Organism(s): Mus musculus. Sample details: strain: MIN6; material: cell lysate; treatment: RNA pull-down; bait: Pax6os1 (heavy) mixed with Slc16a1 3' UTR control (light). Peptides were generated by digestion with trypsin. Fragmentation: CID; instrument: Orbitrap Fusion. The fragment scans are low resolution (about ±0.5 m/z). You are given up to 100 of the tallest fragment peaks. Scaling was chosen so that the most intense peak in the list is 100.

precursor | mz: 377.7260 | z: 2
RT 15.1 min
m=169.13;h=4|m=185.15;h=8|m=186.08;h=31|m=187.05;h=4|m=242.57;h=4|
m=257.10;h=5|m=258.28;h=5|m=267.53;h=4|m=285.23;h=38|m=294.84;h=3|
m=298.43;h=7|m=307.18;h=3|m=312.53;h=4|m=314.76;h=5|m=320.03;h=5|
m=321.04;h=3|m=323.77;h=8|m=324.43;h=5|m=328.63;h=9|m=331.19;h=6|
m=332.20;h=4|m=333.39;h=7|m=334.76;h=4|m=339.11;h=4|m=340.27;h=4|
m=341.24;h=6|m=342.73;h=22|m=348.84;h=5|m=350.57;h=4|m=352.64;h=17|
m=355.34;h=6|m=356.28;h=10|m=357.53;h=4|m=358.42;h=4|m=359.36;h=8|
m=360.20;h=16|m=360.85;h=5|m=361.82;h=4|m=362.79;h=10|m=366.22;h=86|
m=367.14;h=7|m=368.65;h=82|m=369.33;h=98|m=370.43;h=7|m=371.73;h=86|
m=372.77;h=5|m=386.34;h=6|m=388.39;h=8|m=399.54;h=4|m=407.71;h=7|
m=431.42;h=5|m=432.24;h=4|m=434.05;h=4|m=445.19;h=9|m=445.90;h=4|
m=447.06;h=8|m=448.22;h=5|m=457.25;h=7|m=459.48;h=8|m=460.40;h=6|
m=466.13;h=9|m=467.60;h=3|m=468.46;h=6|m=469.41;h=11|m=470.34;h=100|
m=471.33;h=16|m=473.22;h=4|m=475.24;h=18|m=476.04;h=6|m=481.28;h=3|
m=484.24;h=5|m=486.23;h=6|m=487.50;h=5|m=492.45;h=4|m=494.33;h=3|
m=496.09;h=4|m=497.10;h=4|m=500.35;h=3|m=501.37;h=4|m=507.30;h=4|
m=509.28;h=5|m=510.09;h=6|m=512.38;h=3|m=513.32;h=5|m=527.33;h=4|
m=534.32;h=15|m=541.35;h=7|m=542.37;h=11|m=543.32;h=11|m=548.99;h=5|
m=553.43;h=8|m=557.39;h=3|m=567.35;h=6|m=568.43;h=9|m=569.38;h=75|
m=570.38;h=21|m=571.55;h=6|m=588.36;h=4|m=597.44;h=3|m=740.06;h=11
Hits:
  ANVTAIR(+10.01) (98%)
Modifications: a heavy SILAC label on R7
Molecular formula: C25[13C]6H57N7[15N]4O10
Calculated monoisotopic mass: 753.4373 Da
Error: +0.3 ppm
Share of listed intensity explained: 43%
Backbone bonds with an ion: 5 of 6
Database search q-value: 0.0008
Interpreted peaks: 169.13: b2-NH3, 185.15: y1, 186.08: b2, 285.23: b3, 368.65: precursor-H2O^2, 369.33: y3, 370.43: y3+i, 386.34: b4, 457.25: b5, 470.34: y4, 471.33: y4+i, 542.37: a6, 569.38: y5, 570.38: b6, 571.55: b6+i